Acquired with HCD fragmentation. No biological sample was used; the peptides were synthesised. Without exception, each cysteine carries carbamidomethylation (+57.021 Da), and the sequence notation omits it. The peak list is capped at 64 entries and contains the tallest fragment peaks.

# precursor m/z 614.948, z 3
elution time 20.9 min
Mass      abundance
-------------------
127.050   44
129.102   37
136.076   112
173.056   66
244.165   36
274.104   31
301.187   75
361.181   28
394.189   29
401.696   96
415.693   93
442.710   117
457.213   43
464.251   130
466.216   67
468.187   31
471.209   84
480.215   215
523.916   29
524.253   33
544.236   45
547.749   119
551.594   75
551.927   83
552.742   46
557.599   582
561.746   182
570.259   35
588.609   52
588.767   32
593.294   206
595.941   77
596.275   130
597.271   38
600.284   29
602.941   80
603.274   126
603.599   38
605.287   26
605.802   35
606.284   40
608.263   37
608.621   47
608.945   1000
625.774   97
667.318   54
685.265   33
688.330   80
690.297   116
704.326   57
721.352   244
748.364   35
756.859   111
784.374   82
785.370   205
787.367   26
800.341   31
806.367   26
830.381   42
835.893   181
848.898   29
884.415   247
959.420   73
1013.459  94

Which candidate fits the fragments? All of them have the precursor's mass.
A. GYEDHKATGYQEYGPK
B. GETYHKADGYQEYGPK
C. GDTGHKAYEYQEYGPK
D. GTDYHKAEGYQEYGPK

C, sequence GDTGHKAYEYQEYGPK.

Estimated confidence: secure
Explained peaks: y1-H2O = 129.102; imm(Y) = 136.076; b2 = 173.056; y2 = 244.165; b3 = 274.104; y3 = 301.187; y6++ = 361.181; b8++ = 415.693; y7++ = 442.710; y4 = 464.251; b5 = 468.187; b9-H2O++ = 471.209; b9++ = 480.215; y13+++ = 523.916; y13+++ isotope = 524.253; b10-H2O++ = 552.742; y14+++ = 557.599; b10++ = 561.746; y9++ = 588.767; y5 = 593.294; y15+++ = 595.941; b6 = 596.275; precursor-H2O+++ = 608.945; b11++ = 625.774; b7 = 667.318; y11++ = 688.330; b12++ = 690.297; y6-NH3 = 704.326; y6 = 721.352; y12++ = 756.859; y13++ = 785.370; b14++ = 800.341; b8 = 830.381; y14++ = 835.893; y7 = 884.415; b9 = 959.420; y8 = 1013.459